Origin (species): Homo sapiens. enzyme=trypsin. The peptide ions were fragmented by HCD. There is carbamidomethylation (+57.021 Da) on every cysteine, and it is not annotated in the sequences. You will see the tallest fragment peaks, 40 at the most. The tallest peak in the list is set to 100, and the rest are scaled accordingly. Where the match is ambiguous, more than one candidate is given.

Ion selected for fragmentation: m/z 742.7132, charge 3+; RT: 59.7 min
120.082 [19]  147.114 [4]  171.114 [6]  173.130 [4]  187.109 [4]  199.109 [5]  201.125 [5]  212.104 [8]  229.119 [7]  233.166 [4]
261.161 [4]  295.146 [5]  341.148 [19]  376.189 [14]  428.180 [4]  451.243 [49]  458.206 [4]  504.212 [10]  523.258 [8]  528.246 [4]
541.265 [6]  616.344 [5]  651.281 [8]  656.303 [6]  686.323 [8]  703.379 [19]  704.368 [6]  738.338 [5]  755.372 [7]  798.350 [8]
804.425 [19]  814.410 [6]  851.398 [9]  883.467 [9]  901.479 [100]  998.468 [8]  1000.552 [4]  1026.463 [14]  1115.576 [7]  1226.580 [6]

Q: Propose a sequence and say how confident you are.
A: LSPNEYFFLDVPTSNQQVK [99%]

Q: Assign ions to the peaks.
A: 147.114 is y1; 616.344 is y5; 703.379 is y6; 804.425 is y7; 901.479 is y8; 451.243 is y8^2+; 1000.552 is y9; 1115.576 is y10; 201.125 is b2; 541.265 is b5; 851.398 is b7; 998.468 is b8; 1226.580 is b10; 883.467 is y8-H2O; 523.258 is b5-H2O; 686.323 is b6-H2O; 173.130 is a2; 171.114 is int. PT-CO; 199.109 is int. PT; 212.104 is int. PN; 229.119 is int. LD; 233.166 is int. FL-CO; 261.161 is int. FL; 295.146 is int. FF; 341.148 is int. PNE; 376.189 is int. FLD; 428.180 is int. SPNE; 504.212 is int. PNEY; 528.246 is int. PTSNQ; 651.281 is int. PNEYF; 656.303 is int. PTSNQQ; 798.350 is int. PNEYFF; 120.082 is F immonium

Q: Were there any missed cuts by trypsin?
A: It has none.